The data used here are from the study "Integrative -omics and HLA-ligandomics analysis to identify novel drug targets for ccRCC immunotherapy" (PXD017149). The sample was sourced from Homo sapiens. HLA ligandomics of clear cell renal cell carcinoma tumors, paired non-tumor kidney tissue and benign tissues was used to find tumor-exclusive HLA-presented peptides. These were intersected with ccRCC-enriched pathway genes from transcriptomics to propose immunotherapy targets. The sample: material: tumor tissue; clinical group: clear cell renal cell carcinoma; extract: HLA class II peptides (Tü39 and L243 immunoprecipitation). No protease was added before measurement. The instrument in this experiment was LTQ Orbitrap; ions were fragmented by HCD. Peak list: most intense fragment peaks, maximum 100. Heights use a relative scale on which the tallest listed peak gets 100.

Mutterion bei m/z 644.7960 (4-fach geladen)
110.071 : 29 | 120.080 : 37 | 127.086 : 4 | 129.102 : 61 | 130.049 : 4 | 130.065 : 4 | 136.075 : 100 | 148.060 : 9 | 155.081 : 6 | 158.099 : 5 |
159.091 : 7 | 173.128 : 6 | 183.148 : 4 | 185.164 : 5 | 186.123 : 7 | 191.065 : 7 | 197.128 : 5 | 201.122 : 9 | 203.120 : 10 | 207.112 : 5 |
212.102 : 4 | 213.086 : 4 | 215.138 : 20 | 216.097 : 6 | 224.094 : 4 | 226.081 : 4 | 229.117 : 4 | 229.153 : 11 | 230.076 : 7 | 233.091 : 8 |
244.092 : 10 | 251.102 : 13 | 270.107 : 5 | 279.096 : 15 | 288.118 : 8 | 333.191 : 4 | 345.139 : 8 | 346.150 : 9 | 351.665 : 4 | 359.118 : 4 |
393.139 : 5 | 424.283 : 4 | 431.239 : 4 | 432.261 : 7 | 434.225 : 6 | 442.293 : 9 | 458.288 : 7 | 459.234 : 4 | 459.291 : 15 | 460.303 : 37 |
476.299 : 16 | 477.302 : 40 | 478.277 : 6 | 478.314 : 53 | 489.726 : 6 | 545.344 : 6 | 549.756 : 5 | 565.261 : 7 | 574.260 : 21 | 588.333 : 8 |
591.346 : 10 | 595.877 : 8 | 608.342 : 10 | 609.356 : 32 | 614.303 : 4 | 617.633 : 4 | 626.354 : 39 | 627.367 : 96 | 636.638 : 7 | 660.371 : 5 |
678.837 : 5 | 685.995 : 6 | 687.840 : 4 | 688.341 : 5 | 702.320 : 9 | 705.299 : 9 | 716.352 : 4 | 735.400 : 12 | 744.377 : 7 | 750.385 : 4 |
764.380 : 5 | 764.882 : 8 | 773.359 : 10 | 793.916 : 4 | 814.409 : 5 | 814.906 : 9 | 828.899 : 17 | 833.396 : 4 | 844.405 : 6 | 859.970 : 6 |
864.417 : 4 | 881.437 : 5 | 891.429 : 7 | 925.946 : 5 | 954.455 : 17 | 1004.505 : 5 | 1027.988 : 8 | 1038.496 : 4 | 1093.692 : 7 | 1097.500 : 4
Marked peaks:
148.060  y1 +E
434.225  y4 +ASK
565.261  y5 +M
702.320  y6 +H
351.665  y6 2+
773.359  y7 +A
844.405  y15 2+
925.946  y16 2+ +Y
617.633  y16 3+
954.455  y17 2+ +G
636.638  y17 3+
1027.988  y18 2+ +F
279.096  b2 +YD
393.139  b3 +N
130.049  y1-H2O
251.102  a2
359.118  DNE internal
110.071  H immonium
120.080  F immonium
136.075  Y immonium
Interpretation: YDNEFGYSNRVVDLMAHMASKE
Reliability: 0.99
PTMs: none
Monoisotopic mass: 2575.1472 Da
Share of listed intensity explained: 26%
Cleavages seen: 11 of 21
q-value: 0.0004